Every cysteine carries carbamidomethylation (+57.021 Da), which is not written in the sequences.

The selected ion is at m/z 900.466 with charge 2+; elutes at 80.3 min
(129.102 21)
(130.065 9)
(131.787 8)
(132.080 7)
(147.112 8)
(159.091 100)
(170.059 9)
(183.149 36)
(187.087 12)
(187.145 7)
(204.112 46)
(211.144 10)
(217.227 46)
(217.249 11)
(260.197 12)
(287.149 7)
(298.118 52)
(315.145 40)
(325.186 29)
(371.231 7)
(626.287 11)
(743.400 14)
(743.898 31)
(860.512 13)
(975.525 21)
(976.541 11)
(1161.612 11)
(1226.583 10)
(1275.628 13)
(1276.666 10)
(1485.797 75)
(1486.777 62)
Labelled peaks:
y1 +K 147.11
y2 +L 260.20
y7 860.51
y8 +D 975.53
y9 +W 1161.61
y12 +PIN 1485.80
y12++ 743.40
b2 +WQ 315.15
y1-H2O 129.10
y3-H2O 371.23
b2-NH3 298.12
a2 287.15
internal PI-CO 183.15
internal PI 211.14
internal PIN 325.19
Imm-W 159.09
Candidates:
1. WQPINWDLKETELK [0.90]
Mods: none
Formula: C84H126N20O24
Monoisotopic mass: 1798.9254 Da
Bond coverage: 6 of 13
From protein: Amino acid ABC transporter substrate-binding protein (IGS65_002410, A0AAX1K3R8)
Residues: 83-96
Order taken from the database: W1-Q2, P3-N5, L8-E12

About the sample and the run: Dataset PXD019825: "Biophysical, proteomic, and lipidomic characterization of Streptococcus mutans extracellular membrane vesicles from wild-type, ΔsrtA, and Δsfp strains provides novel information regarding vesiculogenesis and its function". Sample from Streptococcus mutans serotype C. The sample: material: cytoplasmic membrane; medium: Terleckyj defined medium; genotype: srtA deletion. For digestion, trypsin was used. The mass spectrometer was Q Exactive HF.